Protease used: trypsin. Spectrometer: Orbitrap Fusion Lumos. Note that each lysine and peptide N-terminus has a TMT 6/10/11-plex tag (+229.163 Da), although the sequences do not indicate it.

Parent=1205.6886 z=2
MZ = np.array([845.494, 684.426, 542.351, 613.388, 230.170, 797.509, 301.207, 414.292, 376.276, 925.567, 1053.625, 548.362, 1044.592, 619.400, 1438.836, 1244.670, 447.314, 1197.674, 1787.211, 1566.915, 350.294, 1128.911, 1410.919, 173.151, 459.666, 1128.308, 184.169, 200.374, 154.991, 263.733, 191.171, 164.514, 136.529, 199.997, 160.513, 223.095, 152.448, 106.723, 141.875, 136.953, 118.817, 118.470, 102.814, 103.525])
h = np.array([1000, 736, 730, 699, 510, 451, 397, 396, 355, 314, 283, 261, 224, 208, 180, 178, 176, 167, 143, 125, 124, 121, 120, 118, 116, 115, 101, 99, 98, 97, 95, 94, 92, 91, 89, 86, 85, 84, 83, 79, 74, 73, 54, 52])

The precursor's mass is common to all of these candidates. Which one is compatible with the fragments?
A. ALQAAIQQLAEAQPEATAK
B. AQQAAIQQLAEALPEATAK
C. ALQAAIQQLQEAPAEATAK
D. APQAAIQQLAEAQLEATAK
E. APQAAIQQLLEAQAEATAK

A
How many b and y ions match? 15 for A, 6 for B, 13 for C, 5 for D and 5 for E.

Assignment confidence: almost certain, 99%
Fragment assignments: 376.28 = y1 | 447.31 = y2 | 548.36 = y3 | 619.40 = y4 | 845.49 = y6 | 1044.59 = y8 | 1244.67 = y10 | 301.21 = b1 | 414.29 = b2 | 542.35 = b3 | 613.39 = b4 | 684.43 = b5 | 797.51 = b6 | 925.57 = b7 | 1053.63 = b8 | 230.17 = intact tag